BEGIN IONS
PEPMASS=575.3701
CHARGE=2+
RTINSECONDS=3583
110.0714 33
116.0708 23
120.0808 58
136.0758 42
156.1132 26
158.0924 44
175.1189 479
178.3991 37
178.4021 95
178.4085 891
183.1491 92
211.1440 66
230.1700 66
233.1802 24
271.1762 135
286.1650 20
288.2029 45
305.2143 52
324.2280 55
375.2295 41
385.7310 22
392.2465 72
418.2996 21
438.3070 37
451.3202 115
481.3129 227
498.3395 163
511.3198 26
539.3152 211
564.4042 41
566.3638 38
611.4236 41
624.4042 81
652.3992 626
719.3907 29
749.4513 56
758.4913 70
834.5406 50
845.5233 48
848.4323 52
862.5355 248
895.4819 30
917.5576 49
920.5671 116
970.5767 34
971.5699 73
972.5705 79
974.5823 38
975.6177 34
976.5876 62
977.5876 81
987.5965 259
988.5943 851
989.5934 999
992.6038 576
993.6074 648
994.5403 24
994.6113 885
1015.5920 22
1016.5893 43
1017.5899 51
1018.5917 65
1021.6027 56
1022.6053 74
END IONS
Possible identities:
1) (tmtpro)-SFIPLLR (55%)
2) (tmtpro)-SFLPLIR (20%)
3) (tmtpro)-SFLPILR (20%)
Marked peaks (first sequence): 175.1189 is y1 +R, 288.2029 is y2 +L, 498.3395 is y4 +PL, 611.4236 is y5 +I, 758.4913 is y6 +F, 392.2465 is b1 +(tmtpro)-S, 539.3152 is b2 +F, 652.3992 is b3 +I, 749.4513 is b4 +P, 862.5355 is b5 +L, 975.6177 is b6 +L, 158.0924 is y1-17, 271.1762 is y2-17, 481.3129 is y4-17, 511.3198 is a2, 624.4042 is a3, 834.5406 is a5, 566.3638 is precursor-18^2, 324.2280 is int. IPL, 120.0808 is F immonium, 305.2143 is intact tag

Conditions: The sample material stems from Homo sapiens. Protein cleavage by trypsin. Which instrument and fragmentation? Orbitrap Fusion Lumos and HCD.